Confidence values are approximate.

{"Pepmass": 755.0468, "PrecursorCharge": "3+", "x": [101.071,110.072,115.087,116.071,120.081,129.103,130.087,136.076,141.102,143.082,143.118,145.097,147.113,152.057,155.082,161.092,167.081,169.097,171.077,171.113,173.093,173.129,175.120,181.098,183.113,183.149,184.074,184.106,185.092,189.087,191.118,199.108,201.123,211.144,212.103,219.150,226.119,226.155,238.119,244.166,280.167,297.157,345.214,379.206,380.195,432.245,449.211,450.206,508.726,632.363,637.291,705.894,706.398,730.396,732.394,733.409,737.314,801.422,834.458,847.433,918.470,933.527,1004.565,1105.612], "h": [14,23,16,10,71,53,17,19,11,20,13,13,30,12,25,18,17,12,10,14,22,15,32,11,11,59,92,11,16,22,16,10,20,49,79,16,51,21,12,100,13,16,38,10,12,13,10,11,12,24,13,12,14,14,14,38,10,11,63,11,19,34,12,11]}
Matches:
#1 TSPNPAS(+79.97)PLAAATAVTTSLSTPK	0.80
#2 TS(+79.97)PNPASPLAAATAVTTSLSTPK	0.15
Same sequence; the site is what is uncertain.
From protein: DUF625 domain-containing protein (NCU06389, V5INY8) | Residues: 861-883 | Taxon: Neurospora crassa | Observed mass: 2262.119 Da
Fragment matches, assuming the first:
147.113 → y1
244.166 → y2
345.214 → y3
432.245 → y4
632.363 → y6
733.409 → y7
834.458 → y8
933.527 → y9
1004.565 → y10
1105.612 → y11
189.087 → b2
129.103 → y1-H2O
130.087 → y1-NH3
226.155 → y2-H2O
171.077 → b2-H2O
637.291 → b7-H3PO4
847.433 → b9-H3PO4
918.470 → b10-H3PO4
161.092 → a2
380.195 → int PNPA

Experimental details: The sample material stems from Neurospora crassa. Experimental condition: strain: FGSC 2489; genotype: wild type; medium: Vogel's salts, pre-grown on 2% sucrose; treatment: D-galacturonic acid + L-rhamnose; dose: 1 mM each; time: 2 minute; extract: IMAC phosphopeptide enrichment. Peptides were generated by digestion with trypsin. Instrument for these spectra: Q Exactive.